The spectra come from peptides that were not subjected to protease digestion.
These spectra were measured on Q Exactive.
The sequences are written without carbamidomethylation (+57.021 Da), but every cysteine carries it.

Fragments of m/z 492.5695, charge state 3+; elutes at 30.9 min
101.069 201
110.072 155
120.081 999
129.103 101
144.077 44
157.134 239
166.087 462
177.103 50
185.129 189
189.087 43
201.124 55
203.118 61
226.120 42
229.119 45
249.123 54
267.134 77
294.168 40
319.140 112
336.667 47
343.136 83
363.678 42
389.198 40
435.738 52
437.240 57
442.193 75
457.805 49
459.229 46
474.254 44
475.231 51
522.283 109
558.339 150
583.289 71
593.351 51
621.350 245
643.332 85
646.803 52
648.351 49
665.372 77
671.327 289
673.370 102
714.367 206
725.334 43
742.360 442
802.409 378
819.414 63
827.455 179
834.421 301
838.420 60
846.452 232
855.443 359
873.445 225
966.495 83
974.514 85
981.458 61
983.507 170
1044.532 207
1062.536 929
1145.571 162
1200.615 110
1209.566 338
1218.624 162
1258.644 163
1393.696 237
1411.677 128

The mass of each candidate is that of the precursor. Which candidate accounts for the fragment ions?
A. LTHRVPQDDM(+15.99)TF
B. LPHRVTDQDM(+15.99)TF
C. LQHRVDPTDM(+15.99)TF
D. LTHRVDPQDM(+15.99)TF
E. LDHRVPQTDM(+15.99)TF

Which one? E, LDHRVPQTDM(+15.99)TF.

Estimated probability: 0.99
Interpreted peaks:
110.072 immonium H
120.081 immonium F
166.087 y1+
201.124 a2+
229.119 b2+
249.123 y2-H2O+
267.134 y2+
442.193 PQTD internal
474.254 b8++
522.283 b4+
593.351 a5+
621.350 b5+
646.803 b11-H2O++
846.452 b7+
1044.532 b9-H2O+
1062.536 b9+
1145.571 b10-CH4SO+
1209.566 b10+